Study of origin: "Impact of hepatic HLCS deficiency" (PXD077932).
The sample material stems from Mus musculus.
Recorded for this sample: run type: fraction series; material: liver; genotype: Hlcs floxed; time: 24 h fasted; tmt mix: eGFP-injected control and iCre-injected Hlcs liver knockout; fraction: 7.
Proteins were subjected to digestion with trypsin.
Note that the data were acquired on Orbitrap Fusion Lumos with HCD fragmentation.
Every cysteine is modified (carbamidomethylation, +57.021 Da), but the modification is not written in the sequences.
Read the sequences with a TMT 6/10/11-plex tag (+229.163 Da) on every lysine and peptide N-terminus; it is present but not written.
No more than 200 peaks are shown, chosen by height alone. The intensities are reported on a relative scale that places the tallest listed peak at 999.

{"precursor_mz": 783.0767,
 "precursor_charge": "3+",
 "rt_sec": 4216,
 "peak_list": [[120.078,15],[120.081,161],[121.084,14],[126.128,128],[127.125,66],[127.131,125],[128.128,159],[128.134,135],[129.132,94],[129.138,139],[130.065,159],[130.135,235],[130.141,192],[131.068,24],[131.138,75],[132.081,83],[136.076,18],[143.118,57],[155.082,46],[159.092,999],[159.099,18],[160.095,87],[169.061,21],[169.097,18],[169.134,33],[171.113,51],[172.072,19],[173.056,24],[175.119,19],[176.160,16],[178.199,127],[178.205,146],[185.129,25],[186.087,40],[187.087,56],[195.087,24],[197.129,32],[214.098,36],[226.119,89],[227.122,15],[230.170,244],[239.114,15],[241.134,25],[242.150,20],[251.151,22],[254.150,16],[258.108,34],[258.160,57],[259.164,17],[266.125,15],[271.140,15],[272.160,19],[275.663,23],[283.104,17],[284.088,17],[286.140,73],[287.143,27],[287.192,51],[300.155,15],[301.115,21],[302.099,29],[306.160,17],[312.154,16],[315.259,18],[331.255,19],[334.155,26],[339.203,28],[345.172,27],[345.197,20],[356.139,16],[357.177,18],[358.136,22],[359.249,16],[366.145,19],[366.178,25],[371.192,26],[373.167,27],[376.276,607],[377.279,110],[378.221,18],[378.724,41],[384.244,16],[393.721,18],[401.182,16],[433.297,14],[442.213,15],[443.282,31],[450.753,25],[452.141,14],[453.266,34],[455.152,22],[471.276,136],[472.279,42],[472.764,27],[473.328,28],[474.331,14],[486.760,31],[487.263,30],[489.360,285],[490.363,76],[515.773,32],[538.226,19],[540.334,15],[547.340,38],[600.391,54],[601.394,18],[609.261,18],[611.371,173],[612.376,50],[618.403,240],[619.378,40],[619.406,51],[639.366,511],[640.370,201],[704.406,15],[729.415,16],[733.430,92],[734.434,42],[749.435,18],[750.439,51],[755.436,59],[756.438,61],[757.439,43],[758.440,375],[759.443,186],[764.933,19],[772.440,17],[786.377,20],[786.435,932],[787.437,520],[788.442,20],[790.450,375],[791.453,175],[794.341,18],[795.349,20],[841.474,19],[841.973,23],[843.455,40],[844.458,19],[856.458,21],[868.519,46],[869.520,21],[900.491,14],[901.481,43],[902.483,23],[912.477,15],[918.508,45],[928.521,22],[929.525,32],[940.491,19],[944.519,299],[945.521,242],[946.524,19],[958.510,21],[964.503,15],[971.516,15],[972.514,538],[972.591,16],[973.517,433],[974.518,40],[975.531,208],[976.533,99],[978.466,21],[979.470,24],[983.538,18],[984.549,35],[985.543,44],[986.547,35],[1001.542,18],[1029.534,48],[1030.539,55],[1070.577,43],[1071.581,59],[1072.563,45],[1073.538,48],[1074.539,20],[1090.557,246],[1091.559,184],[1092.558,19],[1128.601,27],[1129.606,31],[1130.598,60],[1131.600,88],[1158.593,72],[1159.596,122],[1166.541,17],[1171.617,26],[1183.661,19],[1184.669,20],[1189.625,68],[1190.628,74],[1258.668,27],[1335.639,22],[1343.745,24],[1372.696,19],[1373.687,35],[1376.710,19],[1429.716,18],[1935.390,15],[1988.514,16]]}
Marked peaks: 376.276 = y1 +K; 489.360 = y2 +I; 618.403 = y3 +E; 733.430 = y4 +D; 790.450 = y5 +G; 918.508 = y6 +Q; 975.531 = y7 +G; 1090.557 = y8 +N[Deamidated]; 1189.625 = y9 +V; 287.192 = b1 +G; 384.244 = b2 +P; 471.276 = b3 +S; 639.366 = b5 +PA; 786.435 = b6 +F; 972.514 = b7 +W; 1158.593 = b8 +W; 1372.696 = b10 +VN[Deamidated]; 1429.716 = b11 +G; 359.249 = y1-NH3; 600.391 = y3-H2O; 772.440 = y5-H2O; 900.491 = y6-H2O; 901.481 = y6-NH3; 450.753 = y6-H2O^2; 958.510 = y7-NH3; 1073.538 = y8-NH3; 1171.617 = y9-H2O; 453.266 = b3-H2O; 443.282 = a3; 611.371 = a5; 758.440 = a6; 944.519 = a7; 1130.598 = a8; 169.097 = int. PA; 173.056 = int. N[Deamidated]G; 186.087 = int. GQ; 284.088 = int. GDE-H2O; 301.115 = int. N[Deamidated]GQ; 302.099 = int. GDE; 306.160 = int. FW-CO; 334.155 = int. FW; 345.172 = int. WW-CO; 358.136 = int. N[Deamidated]GQG; 373.167 = int. WW; 401.182 = int. WVN[Deamidated]; 120.081 = Imm-F; 159.092 = Imm-W; 230.170 = intact tag; 126.128 = tag reporter; 127.125 = tag reporter; 127.131 = tag reporter; 128.128 = tag reporter; 128.134 = tag reporter; 129.132 = tag reporter; 129.138 = tag reporter; 130.135 = tag reporter; 130.141 = tag reporter; 131.138 = tag reporter; 121.084 = Imm-F M+1; 160.095 = Imm-W M+1; 377.279 = y1 M+1; 472.279 = b3 M+1; 490.363 = y2 M+1; 601.394 = y3-H2O M+1; 612.376 = a5 M+1; 619.406 = y3 M+1; 640.370 = b5 M+1; 734.434 = y4 M+1; 759.443 = a6 M+1; 787.437 = b6 M+1; 788.442 = b6 M+2; 791.453 = y5 M+1; 902.483 = y6-NH3 M+1; 945.521 = a7 M+1; 946.524 = a7 M+2; 973.517 = b7 M+1; 974.518 = b7 M+2; 976.533 = y7 M+1; 1074.539 = y8-NH3 M+1; 1091.559 = y8 M+1; 1092.558 = y8 M+2; 1190.628 = y9 M+1
Top candidate: GPSPAFWWVN[Deamidated]GQGDEIK (almost certain)
Calculated monoisotopic mass: 2346.2050 Da; Matched intensity: 75%; Bond coverage: 15 of 16; From protein: Acyl-coenzyme A synthetase ACSM1, mitochondrial (Acsm1, Q91VA0)